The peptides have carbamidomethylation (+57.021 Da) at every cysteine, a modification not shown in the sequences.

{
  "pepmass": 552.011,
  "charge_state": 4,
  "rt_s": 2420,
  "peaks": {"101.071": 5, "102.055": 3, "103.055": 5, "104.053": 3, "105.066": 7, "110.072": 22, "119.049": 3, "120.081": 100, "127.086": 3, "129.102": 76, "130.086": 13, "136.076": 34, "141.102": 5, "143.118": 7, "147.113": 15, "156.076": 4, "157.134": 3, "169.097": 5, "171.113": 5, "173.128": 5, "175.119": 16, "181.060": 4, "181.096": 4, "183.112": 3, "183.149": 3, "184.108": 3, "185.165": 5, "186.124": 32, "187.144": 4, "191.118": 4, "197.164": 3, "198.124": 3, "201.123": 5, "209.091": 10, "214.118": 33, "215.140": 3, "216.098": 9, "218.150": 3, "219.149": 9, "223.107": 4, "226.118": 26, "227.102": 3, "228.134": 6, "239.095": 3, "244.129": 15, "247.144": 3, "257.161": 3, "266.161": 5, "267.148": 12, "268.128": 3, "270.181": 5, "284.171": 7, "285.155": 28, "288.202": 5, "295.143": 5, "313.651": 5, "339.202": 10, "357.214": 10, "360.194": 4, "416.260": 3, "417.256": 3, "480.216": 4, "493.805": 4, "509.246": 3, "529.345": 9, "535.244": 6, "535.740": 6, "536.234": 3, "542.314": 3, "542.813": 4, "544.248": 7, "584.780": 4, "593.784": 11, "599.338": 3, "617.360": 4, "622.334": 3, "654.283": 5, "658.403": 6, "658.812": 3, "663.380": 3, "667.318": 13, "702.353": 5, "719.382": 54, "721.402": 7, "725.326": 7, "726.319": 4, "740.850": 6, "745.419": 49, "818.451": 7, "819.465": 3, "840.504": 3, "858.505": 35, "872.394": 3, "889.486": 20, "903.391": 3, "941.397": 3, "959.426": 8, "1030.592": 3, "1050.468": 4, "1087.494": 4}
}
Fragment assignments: 147.113 y1 +K, 284.171 y2 +H, 959.426 y7, 480.216 y7^2+, 1087.494 y8 +Q, 544.248 y8^2+, 593.784 y9^2+ +V, 667.318 y10^2+ +F, 740.850 y11^2+ +F, 186.124 b2 +GK, 654.283 b6, 725.326 b7 +A, 872.394 b8 +F, 129.102 y1-H2O, 130.086 y1-NH3, 266.161 y2-H2O, 267.148 y2-NH3, 535.244 y8-H2O^2+, 535.740 y8-NH3^2+, 584.780 y9-H2O^2+, 658.812 y10-NH3^2+, 169.097 b2-NH3, 101.071 Q immonium, 102.055 E immonium, 104.053 M immonium, 110.072 H immonium, 120.081 F immonium, 136.076 Y immonium
Best candidate: GKMSSYAFFVQTCREEHK, high; or GKM[Oxidation]SAYAFFVQTCREEHK, very low
The fragments do not clearly separate these candidates.
Formula: C96H145N27O29S2
Theoretical neutral mass: 2204.0143 Da
Matched intensity: 43%
Residues whose order the peaks leave open: G1-K2, M3-Y6, T12-E16

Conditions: In terms of species, the sample is from Homo sapiens. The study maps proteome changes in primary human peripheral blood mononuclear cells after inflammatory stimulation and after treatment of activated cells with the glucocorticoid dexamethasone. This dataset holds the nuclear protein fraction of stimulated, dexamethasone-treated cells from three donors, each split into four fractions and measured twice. Recorded for this sample: material: peripheral blood mononuclear cells; treatment: inflammatory stimulation plus dexamethasone; extract: nuclear proteins; method: Q Exactive LC-MS/MS. Proteins were subjected to digestion with trypsin. Precursor fragmentation: HCD.